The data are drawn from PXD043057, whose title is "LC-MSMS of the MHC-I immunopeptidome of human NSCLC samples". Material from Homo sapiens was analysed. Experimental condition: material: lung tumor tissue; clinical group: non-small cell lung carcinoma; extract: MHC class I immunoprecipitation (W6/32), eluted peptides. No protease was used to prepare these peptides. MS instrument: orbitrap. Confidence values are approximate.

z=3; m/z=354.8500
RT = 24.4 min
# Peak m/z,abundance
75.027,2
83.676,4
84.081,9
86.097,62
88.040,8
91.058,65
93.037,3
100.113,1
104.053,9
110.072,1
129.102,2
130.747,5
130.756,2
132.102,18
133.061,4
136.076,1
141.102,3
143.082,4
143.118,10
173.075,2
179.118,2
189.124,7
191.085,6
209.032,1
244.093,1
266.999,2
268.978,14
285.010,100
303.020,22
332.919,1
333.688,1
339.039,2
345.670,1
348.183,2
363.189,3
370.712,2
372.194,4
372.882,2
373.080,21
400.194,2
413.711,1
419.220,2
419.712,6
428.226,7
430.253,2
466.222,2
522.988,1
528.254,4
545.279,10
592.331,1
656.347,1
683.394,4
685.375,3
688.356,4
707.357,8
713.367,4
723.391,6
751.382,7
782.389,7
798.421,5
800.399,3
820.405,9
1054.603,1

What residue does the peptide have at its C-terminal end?
Leucine or isoleucine, written L/I.

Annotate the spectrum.
ion	m/z
y1	132.102
y2	189.124
b2	244.093
b3	400.194
b4	528.254
b5	656.347
b6^2	372.194
b8^2	466.222
b6-18^2	363.189
a1	88.040
imm. K-17	84.081
imm. L/I	86.097
imm. M	104.053

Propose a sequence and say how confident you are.
1. DQRQKSMGL [0.99]

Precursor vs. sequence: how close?
theoretical_mz=354.8502; error=-0.6 ppm.

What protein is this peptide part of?
Nuclear migration protein nudC (NUDC, Q9Y266), residues 293 to 301.